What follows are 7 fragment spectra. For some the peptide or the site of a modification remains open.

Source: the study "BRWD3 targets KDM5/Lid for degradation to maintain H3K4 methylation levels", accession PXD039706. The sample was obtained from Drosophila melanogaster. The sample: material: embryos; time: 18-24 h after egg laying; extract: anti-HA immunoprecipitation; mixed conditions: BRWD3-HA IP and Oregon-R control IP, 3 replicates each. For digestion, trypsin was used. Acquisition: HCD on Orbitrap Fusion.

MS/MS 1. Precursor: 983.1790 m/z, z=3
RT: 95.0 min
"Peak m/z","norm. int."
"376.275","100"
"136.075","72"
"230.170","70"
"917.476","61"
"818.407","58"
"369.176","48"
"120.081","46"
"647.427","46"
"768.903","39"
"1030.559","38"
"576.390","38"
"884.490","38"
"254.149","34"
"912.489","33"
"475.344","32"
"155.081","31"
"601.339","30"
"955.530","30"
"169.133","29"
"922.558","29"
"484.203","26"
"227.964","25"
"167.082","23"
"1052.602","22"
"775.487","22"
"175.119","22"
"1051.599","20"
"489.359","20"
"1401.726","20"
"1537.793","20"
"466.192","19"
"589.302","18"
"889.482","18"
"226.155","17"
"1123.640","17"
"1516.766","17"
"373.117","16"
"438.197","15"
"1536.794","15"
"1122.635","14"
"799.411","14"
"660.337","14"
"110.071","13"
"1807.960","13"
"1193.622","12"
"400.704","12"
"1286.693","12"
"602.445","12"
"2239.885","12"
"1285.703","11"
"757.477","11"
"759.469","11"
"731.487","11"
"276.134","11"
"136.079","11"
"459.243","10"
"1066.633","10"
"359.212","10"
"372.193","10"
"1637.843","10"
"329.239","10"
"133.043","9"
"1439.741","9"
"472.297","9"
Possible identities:
* (+229.16)-ETEATGVLYAFPPC(+57.02)DFSTELLK(+229.16) with an M+1 precursor (0.99)
Calculated monoisotopic mass: 2945.5138 Da
Share of listed intensity explained: 38%
Organism: Drosophila melanogaster
Stretches of unproven order: T2-E3, T5-G6, A10-D15, F16-T18
Annotated peaks: 120.081 imm F; 133.043 imm C(cam); 136.075 imm Y; 230.170 cleaved tag; 359.212 b1; 373.117 internal-PC(+57.02)D; 376.275 y1; 489.359 y2; 589.302 b3; 602.445 y3; 660.337 b4; 731.487 y4; 818.407 b6; 889.482 a7; 917.476 b7; 1030.559 b8; 1066.633 y7; 1193.622 b9

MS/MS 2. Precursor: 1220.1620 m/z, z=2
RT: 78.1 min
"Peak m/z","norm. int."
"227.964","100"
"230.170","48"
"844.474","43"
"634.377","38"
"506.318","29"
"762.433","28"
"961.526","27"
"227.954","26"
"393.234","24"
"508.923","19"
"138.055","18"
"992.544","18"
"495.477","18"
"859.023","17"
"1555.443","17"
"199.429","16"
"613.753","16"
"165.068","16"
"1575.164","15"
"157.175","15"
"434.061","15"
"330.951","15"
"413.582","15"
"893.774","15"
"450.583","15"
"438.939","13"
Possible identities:
* (+229.16)-YLQQAQPEFIFPEGANK(+229.16) with an M+1 precursor (0.90)
Calculated monoisotopic mass: 2437.3047 Da
Share of listed intensity explained: 37%
Organism: Drosophila melanogaster
Stretches of unproven order: A5-Q6, P7-F11, P12-K17
Annotated peaks: 230.170 cleaved tag; 393.234 b1; 506.318 b2; 634.377 b3; 762.433 b4; 844.474 y6; 961.526 b6

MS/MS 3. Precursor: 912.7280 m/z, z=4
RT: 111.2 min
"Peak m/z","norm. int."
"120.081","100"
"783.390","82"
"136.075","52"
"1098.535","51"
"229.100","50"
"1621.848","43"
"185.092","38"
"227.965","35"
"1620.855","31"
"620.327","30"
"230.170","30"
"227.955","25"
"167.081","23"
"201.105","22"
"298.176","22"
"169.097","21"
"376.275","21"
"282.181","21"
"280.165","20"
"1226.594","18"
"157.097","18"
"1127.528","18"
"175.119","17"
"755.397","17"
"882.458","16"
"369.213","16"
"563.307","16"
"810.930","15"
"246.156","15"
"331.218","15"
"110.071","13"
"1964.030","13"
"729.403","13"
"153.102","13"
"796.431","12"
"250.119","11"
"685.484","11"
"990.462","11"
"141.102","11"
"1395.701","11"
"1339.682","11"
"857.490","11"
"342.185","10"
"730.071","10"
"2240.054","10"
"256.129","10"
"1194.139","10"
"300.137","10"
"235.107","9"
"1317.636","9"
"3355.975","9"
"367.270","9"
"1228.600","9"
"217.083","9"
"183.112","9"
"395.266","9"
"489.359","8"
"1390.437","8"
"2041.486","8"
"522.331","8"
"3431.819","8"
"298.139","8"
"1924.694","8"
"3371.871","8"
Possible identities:
* (+229.16)-TMTGYVTDFAPSIAPMIPALIVHC(+57.02)VNEIEAR with an M+2 precursor (0.90)
Calculated monoisotopic mass: 3644.8608 Da
Share of listed intensity explained: 74%
Organism: Drosophila melanogaster
Stretches of unproven order: M2-T3, T7-D8, F9-I17, P18-L20, C24-E29
Annotated peaks: 110.071 imm H; 120.081 imm F; 136.075 imm Y; 141.102 internal-AP-CO; 157.097 internal-PS-CO; 167.081 internal-PS-H2O; 169.097 internal-AP; 175.119 y1; 185.092 internal-PS; 201.105 internal-PM-CO; 217.083 internal-TD; 229.100 internal-PM; 230.170 cleaved tag; 246.156 y2; 256.129 internal-APS; 280.165 internal-PSI-H2O; 282.181 internal-IAP; 298.176 internal-PSI; 300.137 internal-APM; 331.218 b1; 342.185 internal-PMI; 369.213 internal-APSI; 395.266 internal-IPAL; 563.307 b3; 620.327 b4; 755.397 a5; 783.390 b5; 810.930 y14²⁺; 882.458 b6; 990.462 y8; 1098.535 b8; 1127.528 y9; 1226.594 y10; 1339.682 y11; 1620.855 y14; 1621.848 y14 isotope

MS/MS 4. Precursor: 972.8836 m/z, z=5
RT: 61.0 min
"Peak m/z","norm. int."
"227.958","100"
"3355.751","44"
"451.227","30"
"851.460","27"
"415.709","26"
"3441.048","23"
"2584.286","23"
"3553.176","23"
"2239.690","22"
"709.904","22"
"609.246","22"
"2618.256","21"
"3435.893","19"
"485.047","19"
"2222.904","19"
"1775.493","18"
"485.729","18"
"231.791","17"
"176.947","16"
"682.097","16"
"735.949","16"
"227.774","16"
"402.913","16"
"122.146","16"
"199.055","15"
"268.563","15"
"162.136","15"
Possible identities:
* (+229.16)-EAEEAAAAAEQAASEEK(+229.16)PGDQTNNTGEPADGQQEGADK(+229.16)K(+229.16) with an M+1 precursor (0.55)
* other (0.45)
Annotated peaks: 709.904 y9²⁺; 851.460 y12²⁺; 2618.256 y21

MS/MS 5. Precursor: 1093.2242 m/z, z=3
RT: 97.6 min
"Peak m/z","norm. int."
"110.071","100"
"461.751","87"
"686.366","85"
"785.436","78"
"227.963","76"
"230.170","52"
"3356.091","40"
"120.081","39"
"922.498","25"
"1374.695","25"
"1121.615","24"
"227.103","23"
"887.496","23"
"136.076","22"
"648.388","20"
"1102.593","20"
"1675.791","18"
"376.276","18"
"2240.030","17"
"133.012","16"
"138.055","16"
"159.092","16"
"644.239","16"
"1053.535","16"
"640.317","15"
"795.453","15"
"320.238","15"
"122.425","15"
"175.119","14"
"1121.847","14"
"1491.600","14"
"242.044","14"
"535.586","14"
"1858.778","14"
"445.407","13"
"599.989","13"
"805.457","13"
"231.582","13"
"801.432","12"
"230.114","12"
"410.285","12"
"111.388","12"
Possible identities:
* (+229.16)-AGNVDVHMPELPLNADC(+57.02)VLDELQTQLR with an M+1 precursor (0.80)
* (+229.16)-AGNVDVHMPELPLN(+0.98)ADC(+57.02)VLDELQTQLR (0.10)
Organism: Drosophila melanogaster
Annotated peaks for the leading candidate: 110.071 imm H; 175.119 y1; 227.103 internal-PE; 230.114 internal-QT; 230.170 cleaved tag; 461.751 b7²⁺; 640.317 b10²⁺; 686.366 b5; 785.436 b6; 887.496 y7; 922.498 b7; 1053.535 b8; 1374.695 y11

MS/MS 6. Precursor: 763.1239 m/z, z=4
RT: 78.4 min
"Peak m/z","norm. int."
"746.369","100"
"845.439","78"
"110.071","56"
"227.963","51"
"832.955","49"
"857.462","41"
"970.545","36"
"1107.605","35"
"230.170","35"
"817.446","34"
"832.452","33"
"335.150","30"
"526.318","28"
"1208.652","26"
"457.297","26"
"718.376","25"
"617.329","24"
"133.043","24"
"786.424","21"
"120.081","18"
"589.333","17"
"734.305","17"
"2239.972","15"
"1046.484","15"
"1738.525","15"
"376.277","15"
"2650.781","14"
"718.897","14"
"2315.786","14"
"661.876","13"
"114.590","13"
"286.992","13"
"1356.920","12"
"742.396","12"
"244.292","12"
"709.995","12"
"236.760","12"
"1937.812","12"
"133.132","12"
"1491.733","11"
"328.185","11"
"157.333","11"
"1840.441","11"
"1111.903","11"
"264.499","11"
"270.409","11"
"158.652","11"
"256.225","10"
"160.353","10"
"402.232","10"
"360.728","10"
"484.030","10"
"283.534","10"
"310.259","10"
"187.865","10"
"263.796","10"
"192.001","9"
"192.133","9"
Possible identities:
* (+229.16)-INC(+57.02)EVIGC(+57.02)STDSQ(+0.98)FTHLAWINTPR (0.65)
* (+229.16)-INC(+57.02)EVIGC(+57.02)STDSQFTHLAWINTPR with an M+1 precursor (0.25)
Annotated peaks for the leading candidate: 110.071 imm H; 120.081 imm F; 133.043 imm C(cam); 230.170 cleaved tag; 457.297 b2; 589.333 a3; 617.329 b3; 718.376 a4; 746.369 b4; 786.424 y6; 817.446 a5; 845.439 b5; 857.462 y7; 970.545 y8; 1046.484 y18²⁺; 1107.605 y9; 1208.652 y10

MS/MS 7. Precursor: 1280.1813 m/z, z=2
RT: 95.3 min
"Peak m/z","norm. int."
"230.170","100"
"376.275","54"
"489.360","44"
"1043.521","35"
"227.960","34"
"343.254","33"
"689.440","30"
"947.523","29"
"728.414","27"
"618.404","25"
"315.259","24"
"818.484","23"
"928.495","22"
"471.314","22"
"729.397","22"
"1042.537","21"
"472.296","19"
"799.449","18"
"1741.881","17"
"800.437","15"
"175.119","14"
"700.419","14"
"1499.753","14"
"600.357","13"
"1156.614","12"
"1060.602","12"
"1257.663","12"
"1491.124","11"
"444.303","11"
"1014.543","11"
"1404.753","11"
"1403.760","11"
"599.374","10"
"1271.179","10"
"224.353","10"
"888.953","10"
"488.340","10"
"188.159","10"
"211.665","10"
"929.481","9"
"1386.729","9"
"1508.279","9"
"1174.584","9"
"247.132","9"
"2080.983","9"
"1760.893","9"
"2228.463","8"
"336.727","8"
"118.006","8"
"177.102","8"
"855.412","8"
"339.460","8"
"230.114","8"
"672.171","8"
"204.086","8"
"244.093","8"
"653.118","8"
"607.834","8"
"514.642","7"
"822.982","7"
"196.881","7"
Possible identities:
* (+229.16)-LQQEAEN(+0.98)ITNQLEEAELK(+229.16) (0.60)
* (+229.16)-LQ(+0.98)QEAENITNQLEEAELK(+229.16) (0.20)
* (+229.16)-LQQ(+0.98)EAENITNQLEEAELK(+229.16) (0.20)
Annotated peaks for the leading candidate: 230.170 cleaved tag; 315.259 a1; 343.254 b1; 376.275 y1; 471.314 b2; 489.360 y2; 599.374 b3; 618.404 y3; 689.440 y4; 700.419 a4; 728.414 b4; 799.449 b5; 818.484 y5; 928.495 b6; 947.523 y6; 1043.521 b7; 1060.602 y7; 1156.614 b8; 1257.663 b9; 1271.179 precursor-H2O²⁺; 1386.729 y10-NH3; 1403.760 y10; 1404.753 y10 isotope; 1499.753 b11; 1741.881 b13